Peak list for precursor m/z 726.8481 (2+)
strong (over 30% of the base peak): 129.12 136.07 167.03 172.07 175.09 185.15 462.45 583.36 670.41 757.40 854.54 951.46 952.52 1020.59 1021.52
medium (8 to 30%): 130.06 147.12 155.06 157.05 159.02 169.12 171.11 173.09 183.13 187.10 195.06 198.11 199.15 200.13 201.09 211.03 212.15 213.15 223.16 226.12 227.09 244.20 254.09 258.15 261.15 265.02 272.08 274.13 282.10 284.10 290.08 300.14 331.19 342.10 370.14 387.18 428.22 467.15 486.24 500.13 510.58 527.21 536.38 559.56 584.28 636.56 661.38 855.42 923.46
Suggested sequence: GNYPS(+79.97)PSSPVIVR
How sure: confident, 99%
Other candidates: none close
Modified residues: phosphorylation on S5
Elemental formula: C61H98N17O22P
Calculated mass: 1451.6810 Da
Error: +0.4 ppm
Protein match: Unconventional myosin-IXa (Myo9a, Q8C170)
Protein positions: 2289-2301
Observed mass: 1451.682 Da
Peaks accounted for:
  136.07 immonium Y
  155.06 b2-NH3
  157.05 y1-H2O
  172.07 b2
  175.09 y1
  274.13 y2
  387.18 y3
  462.45 y9-H3PO4++
  486.24 y4
  583.36 y5
  584.28 y5 iso1
  670.41 y6
  757.40 y7
  854.54 y8
  855.42 y8 iso1
  923.46 y9-H3PO4
  1020.59 y10-H3PO4
  1021.52 y9

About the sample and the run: The sample was sourced from Mus musculus. The experiment used Orbitrap Fusion Lumos as its mass spectrometer. Low-resolution MS/MS; allow 0.5 m/z on fragment masses.